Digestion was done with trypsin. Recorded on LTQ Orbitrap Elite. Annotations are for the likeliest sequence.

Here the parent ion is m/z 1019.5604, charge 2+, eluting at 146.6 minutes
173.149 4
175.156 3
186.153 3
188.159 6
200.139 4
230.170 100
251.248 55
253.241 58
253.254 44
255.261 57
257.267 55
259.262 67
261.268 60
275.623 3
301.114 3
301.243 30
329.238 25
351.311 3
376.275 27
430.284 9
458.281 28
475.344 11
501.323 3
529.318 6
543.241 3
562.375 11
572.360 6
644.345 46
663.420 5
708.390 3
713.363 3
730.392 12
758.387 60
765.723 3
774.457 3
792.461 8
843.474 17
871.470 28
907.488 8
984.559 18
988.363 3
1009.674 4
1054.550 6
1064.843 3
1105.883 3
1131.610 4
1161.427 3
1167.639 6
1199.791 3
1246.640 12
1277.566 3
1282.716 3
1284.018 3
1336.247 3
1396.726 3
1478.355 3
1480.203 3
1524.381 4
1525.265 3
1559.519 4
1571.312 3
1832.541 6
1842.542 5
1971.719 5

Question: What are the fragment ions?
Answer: 230.17 (cleaved tag); 301.11 (int. ADN); 301.24 (a1); 329.24 (b1); 376.28 (y1); 430.28 (a2); 458.28 (b2); 475.34 (y2); 501.32 (a3); 529.32 (b3); 562.38 (y3); 644.35 (b4); 663.42 (y4); 730.39 (a5); 758.39 (b5); 774.46 (y5-H2O); 792.46 (y5); 843.47 (a6); 871.47 (b6); 907.49 (y6); 984.56 (b7); 1054.55 (y7); 1167.64 (y8); 1246.64 (b9)

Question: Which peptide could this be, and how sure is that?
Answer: (+229.16)-VEADNILFDETSVK(+229.16)
Estimated probability: 99%
Close rivals: -

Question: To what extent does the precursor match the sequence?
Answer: Error +1.3 ppm vs. calculated m/z 1019.5591.

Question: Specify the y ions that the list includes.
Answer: y1, y2, y3, y4, y5, y6, y7 and y8.